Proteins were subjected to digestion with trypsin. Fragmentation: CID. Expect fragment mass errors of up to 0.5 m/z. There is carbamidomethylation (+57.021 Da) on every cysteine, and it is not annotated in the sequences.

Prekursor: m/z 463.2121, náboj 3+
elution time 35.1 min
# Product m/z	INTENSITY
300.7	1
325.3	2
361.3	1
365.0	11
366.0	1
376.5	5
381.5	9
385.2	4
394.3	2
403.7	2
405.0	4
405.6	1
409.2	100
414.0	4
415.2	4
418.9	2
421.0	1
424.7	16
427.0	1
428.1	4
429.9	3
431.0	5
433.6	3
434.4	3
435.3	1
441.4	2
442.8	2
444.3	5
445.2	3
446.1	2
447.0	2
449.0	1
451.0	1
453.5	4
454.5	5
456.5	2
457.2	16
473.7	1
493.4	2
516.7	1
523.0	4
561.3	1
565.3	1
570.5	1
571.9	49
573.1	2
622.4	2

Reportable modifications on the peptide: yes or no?
Yes, the following: phosphorylation on S9.

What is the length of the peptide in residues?
12 residues in total.

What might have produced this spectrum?
SGTPVHCPS[+79.9663]PIR
Confidence in the match: confident, 99%

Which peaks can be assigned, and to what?
  381.5 y9 3+
  385.2 y3
  424.7 y7-H3PO4 2+
  457.2 precursor-H2O 3+
  571.9 y9 2+
  622.4 y10 2+